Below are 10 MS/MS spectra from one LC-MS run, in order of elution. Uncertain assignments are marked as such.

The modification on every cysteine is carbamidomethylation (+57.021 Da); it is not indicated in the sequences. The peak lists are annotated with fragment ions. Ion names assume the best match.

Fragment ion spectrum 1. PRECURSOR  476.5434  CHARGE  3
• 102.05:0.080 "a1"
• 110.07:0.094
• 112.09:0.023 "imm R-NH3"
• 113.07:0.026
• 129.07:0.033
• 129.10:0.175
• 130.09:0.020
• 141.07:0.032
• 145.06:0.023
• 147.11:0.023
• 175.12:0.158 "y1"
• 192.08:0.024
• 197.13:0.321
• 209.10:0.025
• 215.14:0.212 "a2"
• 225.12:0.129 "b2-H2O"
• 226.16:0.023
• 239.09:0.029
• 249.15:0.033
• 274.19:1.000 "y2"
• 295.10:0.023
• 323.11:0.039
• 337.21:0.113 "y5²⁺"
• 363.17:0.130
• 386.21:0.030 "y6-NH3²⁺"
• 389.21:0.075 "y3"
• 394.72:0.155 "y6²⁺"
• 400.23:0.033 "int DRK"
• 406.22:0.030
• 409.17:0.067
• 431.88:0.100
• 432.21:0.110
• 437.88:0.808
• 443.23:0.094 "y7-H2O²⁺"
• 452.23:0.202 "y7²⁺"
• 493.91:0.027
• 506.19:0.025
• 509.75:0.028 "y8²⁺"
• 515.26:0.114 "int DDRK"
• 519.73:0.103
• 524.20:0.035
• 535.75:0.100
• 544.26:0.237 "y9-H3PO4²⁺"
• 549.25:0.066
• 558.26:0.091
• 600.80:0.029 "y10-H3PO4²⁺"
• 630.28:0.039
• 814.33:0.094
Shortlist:
  ELS[+79.9663]DDDRKDVR - very strong, 99%
Elemental formula: C53H91N18O26P
Theoretical neutral mass: 1426.6090 Da
Precursor error: -0.4 ppm
Protein: RRM domain-containing protein (melo-1, Q9U202)
Organism: Caenorhabditis elegans

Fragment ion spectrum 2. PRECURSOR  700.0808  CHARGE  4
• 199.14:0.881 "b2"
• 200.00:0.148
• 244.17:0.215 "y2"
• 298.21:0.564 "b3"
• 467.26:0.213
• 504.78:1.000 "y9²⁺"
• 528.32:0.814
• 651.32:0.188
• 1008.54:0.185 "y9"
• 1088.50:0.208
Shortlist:
  VVVVKEEQNHES[+79.9663]DSEPPTRPDTPK - very weak, 30%
  VVVVKEEQNHESDS[+79.9663]EPPTRPDTPK - very weak, 30%
  other - weak, 40%
Too few site-determining ions to place the modification firmly.

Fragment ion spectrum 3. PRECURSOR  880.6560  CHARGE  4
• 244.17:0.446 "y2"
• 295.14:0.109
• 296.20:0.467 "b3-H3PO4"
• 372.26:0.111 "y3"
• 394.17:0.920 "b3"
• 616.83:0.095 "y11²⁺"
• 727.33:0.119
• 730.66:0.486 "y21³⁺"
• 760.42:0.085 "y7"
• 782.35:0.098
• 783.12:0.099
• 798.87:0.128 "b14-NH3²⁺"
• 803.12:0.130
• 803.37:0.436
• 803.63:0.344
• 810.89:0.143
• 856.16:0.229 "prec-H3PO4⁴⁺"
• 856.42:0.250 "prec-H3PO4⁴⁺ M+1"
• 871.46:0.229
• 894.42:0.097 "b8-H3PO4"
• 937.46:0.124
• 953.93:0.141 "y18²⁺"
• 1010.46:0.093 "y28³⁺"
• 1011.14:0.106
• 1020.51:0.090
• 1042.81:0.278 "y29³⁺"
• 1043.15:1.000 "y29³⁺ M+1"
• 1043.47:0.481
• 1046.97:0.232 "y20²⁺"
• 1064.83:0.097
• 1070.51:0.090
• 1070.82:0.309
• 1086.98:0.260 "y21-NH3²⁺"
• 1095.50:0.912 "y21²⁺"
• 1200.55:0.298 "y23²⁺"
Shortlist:
  LVT[+79.9663]PNEEEKPLPGEGDDNGESSEQKTGTEKPK - strong, 90%
Elemental formula: C143H232N39O62P
Theoretical neutral mass: 3518.5938 Da
Precursor error: +0.3 ppm
Protein: BSD domain-containing protein (CELE_Y97E10AR.6, Q965R9)
Organism: Caenorhabditis elegans

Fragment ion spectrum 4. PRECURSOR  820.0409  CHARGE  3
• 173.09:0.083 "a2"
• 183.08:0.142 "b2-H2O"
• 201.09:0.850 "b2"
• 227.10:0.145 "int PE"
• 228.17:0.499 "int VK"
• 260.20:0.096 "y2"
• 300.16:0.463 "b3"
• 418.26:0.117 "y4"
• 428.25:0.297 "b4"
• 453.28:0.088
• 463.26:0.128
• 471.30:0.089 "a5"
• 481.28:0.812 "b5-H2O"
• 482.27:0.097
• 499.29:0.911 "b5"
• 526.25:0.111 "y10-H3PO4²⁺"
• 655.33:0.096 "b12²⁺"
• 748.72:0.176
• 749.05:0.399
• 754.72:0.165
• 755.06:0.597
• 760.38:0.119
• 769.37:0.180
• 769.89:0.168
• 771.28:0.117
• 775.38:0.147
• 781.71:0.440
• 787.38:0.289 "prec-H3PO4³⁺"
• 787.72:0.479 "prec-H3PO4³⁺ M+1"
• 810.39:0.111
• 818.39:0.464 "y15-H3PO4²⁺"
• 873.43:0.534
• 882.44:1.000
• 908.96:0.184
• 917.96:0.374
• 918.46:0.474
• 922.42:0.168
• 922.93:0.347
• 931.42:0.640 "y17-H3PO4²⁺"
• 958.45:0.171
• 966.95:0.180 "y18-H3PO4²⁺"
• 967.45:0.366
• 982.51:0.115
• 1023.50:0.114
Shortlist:
  EAVKAPEPVECVGS[+79.9663]RPSS[+79.9663]TGLK - very weak, 30%
  EAVKAPEPVECVGS[+79.9663]RPS[+79.9663]STGLK - very weak, 25%
  EAVKAPEPVECVGSRPS[+79.9663]S[+79.9663]TGLK - very weak, 20%
  EAVKAPEPVECVGS[+79.9663]RPSST[+79.9663]GLK - very weak, 5%
  other - very weak, 20%
Too few site-determining ions to place the modification firmly.

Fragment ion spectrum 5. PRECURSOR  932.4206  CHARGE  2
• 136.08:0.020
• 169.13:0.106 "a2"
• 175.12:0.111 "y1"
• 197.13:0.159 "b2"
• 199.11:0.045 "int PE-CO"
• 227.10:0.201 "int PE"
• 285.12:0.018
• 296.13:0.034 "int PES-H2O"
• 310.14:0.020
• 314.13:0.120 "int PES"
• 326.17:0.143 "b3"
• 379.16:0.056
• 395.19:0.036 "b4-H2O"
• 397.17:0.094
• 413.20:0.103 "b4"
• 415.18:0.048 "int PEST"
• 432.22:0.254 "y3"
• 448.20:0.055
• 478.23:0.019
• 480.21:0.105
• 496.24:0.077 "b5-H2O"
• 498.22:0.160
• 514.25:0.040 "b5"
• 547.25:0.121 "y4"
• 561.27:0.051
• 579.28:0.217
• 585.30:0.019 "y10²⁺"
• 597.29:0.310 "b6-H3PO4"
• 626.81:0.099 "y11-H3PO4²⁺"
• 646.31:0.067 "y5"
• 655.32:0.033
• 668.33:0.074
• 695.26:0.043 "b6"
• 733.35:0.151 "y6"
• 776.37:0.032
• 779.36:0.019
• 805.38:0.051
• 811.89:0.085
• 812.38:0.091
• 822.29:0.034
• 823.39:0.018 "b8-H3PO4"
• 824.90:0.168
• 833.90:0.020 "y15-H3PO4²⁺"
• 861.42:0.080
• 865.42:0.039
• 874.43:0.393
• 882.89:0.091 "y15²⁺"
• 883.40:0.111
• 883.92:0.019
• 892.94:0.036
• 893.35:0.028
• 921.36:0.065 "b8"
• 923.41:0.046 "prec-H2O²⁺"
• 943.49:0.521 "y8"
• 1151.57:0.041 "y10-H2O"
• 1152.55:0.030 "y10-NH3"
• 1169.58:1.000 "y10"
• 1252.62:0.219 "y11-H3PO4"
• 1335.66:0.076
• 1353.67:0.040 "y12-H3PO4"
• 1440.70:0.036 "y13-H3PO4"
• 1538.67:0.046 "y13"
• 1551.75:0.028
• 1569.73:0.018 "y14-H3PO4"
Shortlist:
  VPESTT[+79.9663]PEPLSVDQER - very strong, 99%
Elemental formula: C75H123N20O33P
Theoretical neutral mass: 1862.8299 Da
Precursor error: -1.7 ppm
Protein: Dynein heavy chain 1, axonemal (CELE_Y77E11A.7, U4PEX3)
Organism: Caenorhabditis elegans

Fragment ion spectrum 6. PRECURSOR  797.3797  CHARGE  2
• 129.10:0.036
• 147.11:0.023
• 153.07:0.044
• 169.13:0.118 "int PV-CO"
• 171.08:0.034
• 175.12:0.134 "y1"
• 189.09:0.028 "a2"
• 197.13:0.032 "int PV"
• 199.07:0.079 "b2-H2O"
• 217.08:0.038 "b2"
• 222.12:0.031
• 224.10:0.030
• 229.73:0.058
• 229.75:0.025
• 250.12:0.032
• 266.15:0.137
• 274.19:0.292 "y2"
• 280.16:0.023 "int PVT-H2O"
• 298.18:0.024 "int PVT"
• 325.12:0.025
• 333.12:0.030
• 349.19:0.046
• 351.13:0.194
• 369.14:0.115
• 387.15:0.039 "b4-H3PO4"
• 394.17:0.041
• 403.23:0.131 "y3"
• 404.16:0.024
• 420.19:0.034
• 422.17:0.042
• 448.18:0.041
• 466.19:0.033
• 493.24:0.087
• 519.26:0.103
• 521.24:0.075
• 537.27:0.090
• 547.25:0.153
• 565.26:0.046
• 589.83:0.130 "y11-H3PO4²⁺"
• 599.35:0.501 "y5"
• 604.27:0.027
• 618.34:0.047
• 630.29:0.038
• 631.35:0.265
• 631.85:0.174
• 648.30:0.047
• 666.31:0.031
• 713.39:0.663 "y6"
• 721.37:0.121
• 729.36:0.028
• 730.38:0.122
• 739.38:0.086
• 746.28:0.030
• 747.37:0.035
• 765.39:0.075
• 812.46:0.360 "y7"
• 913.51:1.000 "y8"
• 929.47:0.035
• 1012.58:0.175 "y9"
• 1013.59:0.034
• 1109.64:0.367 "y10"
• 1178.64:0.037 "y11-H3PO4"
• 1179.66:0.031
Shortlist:
  ESTS[+79.9663]PVTVNPVEVR - very strong, 98%
Elemental formula: C64H109N18O27P
Theoretical neutral mass: 1592.7447 Da
Precursor error: +0.1 ppm
Protein: Serine-rich adhesin for platelets (CELE_H11E01.3, A0A5E4LZG5)
Organism: Caenorhabditis elegans

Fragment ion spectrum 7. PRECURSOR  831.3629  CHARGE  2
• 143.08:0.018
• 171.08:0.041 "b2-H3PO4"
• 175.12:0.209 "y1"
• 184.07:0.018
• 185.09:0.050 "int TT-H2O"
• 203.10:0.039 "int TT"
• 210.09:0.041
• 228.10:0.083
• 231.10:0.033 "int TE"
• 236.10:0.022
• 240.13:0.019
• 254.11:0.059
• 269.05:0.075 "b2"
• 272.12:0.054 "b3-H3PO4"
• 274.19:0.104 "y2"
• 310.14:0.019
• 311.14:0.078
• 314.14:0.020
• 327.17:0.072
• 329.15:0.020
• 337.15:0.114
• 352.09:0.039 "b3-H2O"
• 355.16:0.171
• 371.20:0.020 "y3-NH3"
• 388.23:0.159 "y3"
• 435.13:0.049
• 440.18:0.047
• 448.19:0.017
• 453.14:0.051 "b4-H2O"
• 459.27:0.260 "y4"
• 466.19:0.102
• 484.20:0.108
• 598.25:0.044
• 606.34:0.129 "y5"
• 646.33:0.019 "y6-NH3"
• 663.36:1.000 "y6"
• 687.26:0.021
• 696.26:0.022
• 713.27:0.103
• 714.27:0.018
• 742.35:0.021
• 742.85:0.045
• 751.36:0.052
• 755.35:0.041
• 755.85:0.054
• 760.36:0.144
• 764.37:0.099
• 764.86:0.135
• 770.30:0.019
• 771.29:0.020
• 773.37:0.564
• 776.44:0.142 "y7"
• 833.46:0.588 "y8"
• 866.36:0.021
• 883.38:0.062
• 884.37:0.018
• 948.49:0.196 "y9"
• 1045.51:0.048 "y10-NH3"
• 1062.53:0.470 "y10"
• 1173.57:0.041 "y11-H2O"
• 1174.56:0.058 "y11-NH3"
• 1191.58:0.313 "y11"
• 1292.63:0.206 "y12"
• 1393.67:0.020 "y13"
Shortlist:
  ST[+79.9663]TTENDGIGFANVR - moderate, 65%
  S[+79.9663]TTTENDGIGFANVR - very weak, 35%
Too few site-determining ions to place the modification firmly.
Protein: SH3 domain-containing GRB2-like protein (dnbp-1, G5ECK4)
Organism: Caenorhabditis elegans

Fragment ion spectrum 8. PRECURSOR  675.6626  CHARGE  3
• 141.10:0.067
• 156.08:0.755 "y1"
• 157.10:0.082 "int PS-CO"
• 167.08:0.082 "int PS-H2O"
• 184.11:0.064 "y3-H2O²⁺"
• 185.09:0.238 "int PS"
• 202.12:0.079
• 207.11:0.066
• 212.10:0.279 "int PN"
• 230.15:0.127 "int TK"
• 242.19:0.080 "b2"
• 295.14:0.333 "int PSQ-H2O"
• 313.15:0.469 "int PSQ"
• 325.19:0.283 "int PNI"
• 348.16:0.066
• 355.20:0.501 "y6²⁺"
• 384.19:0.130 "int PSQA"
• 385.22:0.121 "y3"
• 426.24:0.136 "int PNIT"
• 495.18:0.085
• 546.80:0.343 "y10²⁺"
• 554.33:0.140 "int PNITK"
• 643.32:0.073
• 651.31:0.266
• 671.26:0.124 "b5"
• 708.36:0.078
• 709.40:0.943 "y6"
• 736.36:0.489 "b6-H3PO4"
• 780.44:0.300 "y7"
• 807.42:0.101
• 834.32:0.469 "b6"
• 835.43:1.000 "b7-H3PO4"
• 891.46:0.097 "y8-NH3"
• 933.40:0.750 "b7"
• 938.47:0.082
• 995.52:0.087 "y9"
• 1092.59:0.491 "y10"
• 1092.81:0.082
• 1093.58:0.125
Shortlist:
  KLS[+79.9663]MMYVPSQAPNITKH - very strong, 98%
Elemental formula: C86H142N23O27PS2
Theoretical neutral mass: 2023.9625 Da
Precursor error: +1.7 ppm
Protein: Glutamine synthetase (gln-3, Q9U307)
Organism: Caenorhabditis elegans

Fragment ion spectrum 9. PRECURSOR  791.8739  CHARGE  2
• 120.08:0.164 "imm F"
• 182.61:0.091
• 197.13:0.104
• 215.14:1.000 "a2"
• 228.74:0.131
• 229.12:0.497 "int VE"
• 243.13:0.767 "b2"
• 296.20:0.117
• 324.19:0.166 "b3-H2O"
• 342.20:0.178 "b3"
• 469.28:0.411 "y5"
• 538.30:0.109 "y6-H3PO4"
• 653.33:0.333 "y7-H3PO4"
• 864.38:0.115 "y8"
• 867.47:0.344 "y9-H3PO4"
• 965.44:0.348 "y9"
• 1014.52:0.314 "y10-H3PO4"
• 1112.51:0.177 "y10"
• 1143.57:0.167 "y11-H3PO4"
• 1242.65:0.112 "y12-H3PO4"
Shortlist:
  EIVEFTIDS[+79.9663]PAGPK - very strong, 99%
Elemental formula: C68H108N15O26P
Theoretical neutral mass: 1581.7328 Da
Precursor error: +0.3 ppm
Protein: Cyclin-dependent kinase 11.1 (cdk-11.1, Q09437)
Organism: Caenorhabditis elegans

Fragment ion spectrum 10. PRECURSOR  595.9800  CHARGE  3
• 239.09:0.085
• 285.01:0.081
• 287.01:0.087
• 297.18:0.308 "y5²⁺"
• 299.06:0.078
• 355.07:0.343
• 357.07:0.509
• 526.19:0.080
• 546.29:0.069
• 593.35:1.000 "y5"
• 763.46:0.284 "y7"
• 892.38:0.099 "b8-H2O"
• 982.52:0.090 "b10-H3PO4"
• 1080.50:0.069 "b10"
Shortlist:
  KAS[+79.9663]VDIESLGIPAHLR - very weak, 35%
  KASVDIES[+79.9663]LGIPAHLR - very weak, 25%
  other - weak, 40%
Too few site-determining ions to place the modification firmly.

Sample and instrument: The material is from Caenorhabditis elegans. The study asks how C. elegans encodes a learned salt concentration, and seeks neuronal targets of the kinase PKC-1. Neuron-specific proteins were biotinylated by pan-neuronal TurboID and enriched with streptavidin. Total and phosphopeptide profiles were then compared between pkc-1 loss-of-function mutants and worms expressing gain-of-function pkc-1 pan-neuronally, in triplicate. Sample details: material: whole animals, neuronal proteins labelled by TurboID; genotype: pan-neuronal pkc-1(A160E) gain of function; pan-neuronal TurboID; time: young adult; extract: streptavidin-enriched proteins, phosphopeptides. Digestion of the proteins employed trypsin. MS instrument: Q Exactive HF | fragmentation: HCD.